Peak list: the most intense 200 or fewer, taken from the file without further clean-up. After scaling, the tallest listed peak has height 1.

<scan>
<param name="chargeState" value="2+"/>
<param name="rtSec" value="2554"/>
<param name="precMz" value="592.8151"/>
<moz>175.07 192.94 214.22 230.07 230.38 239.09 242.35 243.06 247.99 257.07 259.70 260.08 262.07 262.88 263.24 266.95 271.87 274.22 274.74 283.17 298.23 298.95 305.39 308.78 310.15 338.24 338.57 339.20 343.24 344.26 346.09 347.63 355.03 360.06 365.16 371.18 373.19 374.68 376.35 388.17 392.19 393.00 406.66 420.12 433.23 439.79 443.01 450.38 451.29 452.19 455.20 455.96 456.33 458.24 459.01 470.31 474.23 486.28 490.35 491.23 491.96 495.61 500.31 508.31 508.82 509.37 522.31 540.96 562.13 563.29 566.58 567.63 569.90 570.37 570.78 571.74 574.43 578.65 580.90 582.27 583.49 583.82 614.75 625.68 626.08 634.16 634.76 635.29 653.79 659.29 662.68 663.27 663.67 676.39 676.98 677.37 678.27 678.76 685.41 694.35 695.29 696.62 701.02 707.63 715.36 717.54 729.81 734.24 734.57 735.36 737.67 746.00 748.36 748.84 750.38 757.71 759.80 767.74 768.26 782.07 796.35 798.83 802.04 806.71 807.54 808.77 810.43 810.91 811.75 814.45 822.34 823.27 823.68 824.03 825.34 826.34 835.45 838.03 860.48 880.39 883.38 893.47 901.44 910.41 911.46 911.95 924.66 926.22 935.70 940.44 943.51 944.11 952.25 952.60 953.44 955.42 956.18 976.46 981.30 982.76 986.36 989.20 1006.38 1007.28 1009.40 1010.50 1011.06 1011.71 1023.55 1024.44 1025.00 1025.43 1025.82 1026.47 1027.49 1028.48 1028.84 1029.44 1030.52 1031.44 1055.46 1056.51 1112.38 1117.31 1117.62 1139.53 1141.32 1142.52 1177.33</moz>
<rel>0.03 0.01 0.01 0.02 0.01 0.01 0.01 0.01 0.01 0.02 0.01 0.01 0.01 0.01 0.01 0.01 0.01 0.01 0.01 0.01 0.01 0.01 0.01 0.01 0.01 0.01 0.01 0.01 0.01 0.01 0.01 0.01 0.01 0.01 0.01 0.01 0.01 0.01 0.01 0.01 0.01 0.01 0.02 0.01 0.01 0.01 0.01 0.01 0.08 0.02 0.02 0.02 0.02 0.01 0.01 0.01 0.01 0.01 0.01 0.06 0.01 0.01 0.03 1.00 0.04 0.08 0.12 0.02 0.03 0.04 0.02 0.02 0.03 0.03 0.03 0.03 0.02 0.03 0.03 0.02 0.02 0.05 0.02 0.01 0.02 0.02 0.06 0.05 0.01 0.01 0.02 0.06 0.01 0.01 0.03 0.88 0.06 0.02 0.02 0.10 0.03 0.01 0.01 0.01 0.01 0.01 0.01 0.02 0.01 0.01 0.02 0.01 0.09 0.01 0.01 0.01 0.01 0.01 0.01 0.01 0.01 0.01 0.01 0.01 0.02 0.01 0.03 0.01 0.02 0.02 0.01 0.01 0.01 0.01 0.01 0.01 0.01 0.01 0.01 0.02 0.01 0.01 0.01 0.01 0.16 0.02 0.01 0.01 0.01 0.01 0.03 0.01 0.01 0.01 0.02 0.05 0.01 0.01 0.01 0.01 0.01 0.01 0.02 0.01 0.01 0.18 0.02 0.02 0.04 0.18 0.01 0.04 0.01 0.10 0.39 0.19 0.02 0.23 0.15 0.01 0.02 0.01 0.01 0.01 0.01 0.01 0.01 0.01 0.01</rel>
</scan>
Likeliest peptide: (tmtpro)-GEADAYVR, confident, 99%
Modifications: a TMTpro tag on the N-terminus; Formula: C45[13C]7H82N12[15N]2O17; Monoisotopic mass: 1183.6158 Da; Bond coverage: 5 of 7; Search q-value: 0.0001; Protein: Cytosine deaminase (KY5_4766c, A0A291QE80); Residues: 134-141; Residues the ladder does not order: G1-E2, A3-D4
Ion assignments:
mz,ion
175.07,y1
257.07,y2-NH3
508.31,y4
583.82,prec-H2O 2+
677.37,b4
678.27,b4 13C
694.35,y6
695.29,y6 13C
748.36,b5
911.46,b6
1010.50,b7

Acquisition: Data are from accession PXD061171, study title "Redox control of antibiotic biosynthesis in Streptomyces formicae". The material is from Streptomyces formicae. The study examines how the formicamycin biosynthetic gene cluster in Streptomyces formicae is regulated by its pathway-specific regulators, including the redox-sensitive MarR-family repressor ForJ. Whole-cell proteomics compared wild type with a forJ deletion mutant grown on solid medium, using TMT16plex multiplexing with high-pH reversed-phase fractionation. Experimental condition: material: whole-cell biomass; medium: SFM agar; time: 5 days growth. The enzyme used for digestion was trypsin. Recorded with CID fragmentation (instrument: Orbitrap Eclipse). MS2 resolution: low (0.5 m/z tolerance).